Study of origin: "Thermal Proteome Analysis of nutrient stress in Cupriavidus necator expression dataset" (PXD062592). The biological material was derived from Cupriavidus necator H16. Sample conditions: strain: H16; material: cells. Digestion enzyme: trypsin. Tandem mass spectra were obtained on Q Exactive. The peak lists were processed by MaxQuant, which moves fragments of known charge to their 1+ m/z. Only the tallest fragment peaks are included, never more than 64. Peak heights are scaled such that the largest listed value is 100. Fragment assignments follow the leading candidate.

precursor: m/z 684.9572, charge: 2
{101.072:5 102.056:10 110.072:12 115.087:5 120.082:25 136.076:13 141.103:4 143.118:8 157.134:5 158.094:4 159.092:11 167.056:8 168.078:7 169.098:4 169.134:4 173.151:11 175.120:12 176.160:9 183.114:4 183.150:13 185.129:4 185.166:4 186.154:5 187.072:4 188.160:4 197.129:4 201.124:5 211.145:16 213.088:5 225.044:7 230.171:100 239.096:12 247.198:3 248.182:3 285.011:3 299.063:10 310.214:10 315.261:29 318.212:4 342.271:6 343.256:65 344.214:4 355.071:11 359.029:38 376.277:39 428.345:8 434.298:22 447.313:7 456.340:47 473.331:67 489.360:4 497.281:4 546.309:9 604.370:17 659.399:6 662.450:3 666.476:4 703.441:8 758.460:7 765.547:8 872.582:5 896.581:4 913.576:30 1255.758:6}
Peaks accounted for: whole tag (230.171), internal PIV (310.214), a1 (315.261), b1 (343.256), y1 (376.277), a2 (428.345), b2 (456.340), y2 (473.331), y3 (604.370), b4 (666.476), y4 (703.441), b5 (765.547), b6 (896.581), y6 (913.576)
Likeliest peptide: [TMT6plex]-IIPIVMPK[TMT6plex] - 99%
PTMs: a TMT 6/10/11-plex tag on the N-terminus and a TMT 6/10/11-plex tag on K8 | Chemical formula: C60[13C]8H119N11[15N]2O13S | Calculated mass: 1367.8980 Da | Matched intensity: 52% | Bonds covered: 6 of 7 | Protein match: Dihydrolipoyllysine-residue acetyltransferase component of acetoin cleaving system (acoC, P27747) | Taxon: Cupriavidus necator | Specificity: one end was not made by the enzyme